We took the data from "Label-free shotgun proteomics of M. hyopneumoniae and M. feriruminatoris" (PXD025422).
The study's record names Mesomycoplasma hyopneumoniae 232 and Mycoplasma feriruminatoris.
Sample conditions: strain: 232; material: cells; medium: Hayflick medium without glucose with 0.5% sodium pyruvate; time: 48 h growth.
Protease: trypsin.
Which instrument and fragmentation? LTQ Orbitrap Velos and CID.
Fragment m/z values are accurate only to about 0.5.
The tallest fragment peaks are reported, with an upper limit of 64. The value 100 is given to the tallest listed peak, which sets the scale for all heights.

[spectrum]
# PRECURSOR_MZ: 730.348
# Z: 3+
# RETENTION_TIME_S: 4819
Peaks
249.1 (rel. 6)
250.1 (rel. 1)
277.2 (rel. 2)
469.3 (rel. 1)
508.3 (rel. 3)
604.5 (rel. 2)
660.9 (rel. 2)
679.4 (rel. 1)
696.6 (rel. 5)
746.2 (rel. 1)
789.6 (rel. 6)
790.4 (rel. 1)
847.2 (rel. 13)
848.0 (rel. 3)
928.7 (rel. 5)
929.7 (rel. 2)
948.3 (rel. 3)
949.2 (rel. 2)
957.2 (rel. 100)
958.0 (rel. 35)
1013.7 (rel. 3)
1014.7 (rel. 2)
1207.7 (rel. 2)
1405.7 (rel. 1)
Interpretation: YIGYDSVAIGNHEFDYGIR (confidence 0.99)
Modifications: none
Molecular formula: C100H141N25O31
Monoisotopic mass: 2188.0225 Da
Matched intensity: 68%
Bond coverage: 7 of 18
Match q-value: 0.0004
Source protein: 5'-nucleotidase (ushA, Q5ZZQ6)
Position in protein: 198-216
Protein's organism: Mesomycoplasma hyopneumoniae
Matched peaks: {"277.2": "b2", "508.3": "y4", "696.6": "y12^2+", "789.6": "y14^2+", "847.2": "y15^2+", "928.7": "y16^2+", "957.2": "y17^2+", "1013.7": "y18^2+"}